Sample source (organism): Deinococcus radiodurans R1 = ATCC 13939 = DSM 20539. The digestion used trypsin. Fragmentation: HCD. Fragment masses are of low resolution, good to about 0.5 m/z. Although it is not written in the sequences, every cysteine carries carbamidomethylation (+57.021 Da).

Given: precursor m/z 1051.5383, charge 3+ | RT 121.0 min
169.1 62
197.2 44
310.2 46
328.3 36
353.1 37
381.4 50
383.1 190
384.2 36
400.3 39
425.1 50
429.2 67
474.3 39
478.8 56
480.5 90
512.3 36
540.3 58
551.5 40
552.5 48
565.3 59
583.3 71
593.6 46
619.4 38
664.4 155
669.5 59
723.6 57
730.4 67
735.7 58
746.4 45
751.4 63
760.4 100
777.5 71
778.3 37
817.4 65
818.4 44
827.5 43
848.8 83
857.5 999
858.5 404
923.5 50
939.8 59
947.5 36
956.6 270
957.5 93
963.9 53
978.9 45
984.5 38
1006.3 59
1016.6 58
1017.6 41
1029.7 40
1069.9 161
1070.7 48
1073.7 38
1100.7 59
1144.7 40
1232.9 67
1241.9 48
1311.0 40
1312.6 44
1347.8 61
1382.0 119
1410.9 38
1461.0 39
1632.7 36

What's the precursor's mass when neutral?
Neutral mass: 3151.593 Da; formula: (m/z − 1.00728) × 3.

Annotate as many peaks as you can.
- y(4)+, 474.3
- y(7)+ +GND, 760.4
- y(8)+ +P, 857.5
- y(9)+ +V, 956.6
- y(10)+ +I, 1069.9
- y(11)+ +Y, 1232.9
- y(12)+ +D, 1347.8
- b(4)+, 381.4
- b(5)+ +V, 480.5
- b(6)+ +I, 593.6
- b(7)+ +A, 664.4
- b(8)+ +L, 777.5
- b(9)+ +A, 848.8
- b(10)+ +D, 963.9
- b(14)+, 1382.0
- b(8)+ isotope, 778.3
- y(8)+ isotope, 858.5
- y(9)+ isotope, 957.5
- y(10)+ isotope, 1070.7

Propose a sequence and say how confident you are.
LGIPVIALADTDSDPDVIDYIVPGNDDAIR
Confidence in the match: very strong

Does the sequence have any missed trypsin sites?
No missed sites.

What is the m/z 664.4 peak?
mz=664.4; ion=b(7)+; description=the first 7 residues (LGIPVIA), charge 1+

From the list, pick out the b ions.
b4, b5, b6, b7, b8, b9, b10 and b14.